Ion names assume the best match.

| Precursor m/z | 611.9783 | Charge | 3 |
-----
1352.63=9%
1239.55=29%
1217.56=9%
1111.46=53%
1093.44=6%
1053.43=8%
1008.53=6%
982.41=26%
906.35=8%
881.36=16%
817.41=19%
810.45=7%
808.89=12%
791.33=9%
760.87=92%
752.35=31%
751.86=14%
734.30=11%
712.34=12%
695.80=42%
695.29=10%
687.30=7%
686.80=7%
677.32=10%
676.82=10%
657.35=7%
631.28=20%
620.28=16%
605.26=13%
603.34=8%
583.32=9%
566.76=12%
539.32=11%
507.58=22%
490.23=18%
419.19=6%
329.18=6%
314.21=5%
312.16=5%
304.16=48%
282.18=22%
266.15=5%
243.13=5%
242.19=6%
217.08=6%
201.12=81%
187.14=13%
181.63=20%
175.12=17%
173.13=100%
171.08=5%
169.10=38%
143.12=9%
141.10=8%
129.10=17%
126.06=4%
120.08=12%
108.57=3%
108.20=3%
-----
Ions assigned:
| m/z | ion |
|---|---|
| 175.12 | y1 +R |
| 304.16 | y2 +E |
| 419.19 | y3 +D |
| 490.23 | y4 +A |
| 605.26 | y5 +D |
| 734.30 | y6 +E |
| 881.36 | y7 +F |
| 982.41 | y8 +T |
| 1111.46 | y9 +E |
| 1239.55 | y10 +K |
| 620.28 | y10++ |
| 1352.63 | y11 +I |
| 676.82 | y11++ |
| 712.34 | y12++ +A |
| 760.87 | y13++ +P |
| 507.58 | y13+++ |
| 817.41 | y14++ +I |
| 201.12 | b2 +TV |
| 314.21 | b3 +I |
| 1093.44 | y9-H2O |
| 751.86 | y13-H2O++ |
| 752.35 | y13-NH3++ |
| 808.89 | y14-NH3++ |
| 173.13 | a2 |
| 141.10 | internal PA-CO |
| 169.10 | internal PA |
| 242.19 | internal IK |
| 282.18 | internal IPA |
| 539.32 | internal PAIKE |
| 120.08 | Imm-F |
| 677.32 | y11++ 13C |
Proposed peptide: TVIPAIKETFEDADER (0.99)
Formula: C80H128N20O29
Precursor error: -1.4 ppm
Explained intensity: 74%
Bond coverage: 14 of 15
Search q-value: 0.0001
Order taken from the database: T1-V2

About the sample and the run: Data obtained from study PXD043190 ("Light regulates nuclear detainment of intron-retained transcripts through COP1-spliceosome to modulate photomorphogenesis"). The material is from Arabidopsis thaliana. The sample: genotype: DCS1 overexpression (YFP tag); treatment: immunoprecipitation bait DCS1 (YFP tag). Enzyme: trypsin. Tandem mass spectra were obtained on Orbitrap Fusion by means of HCD fragmentation.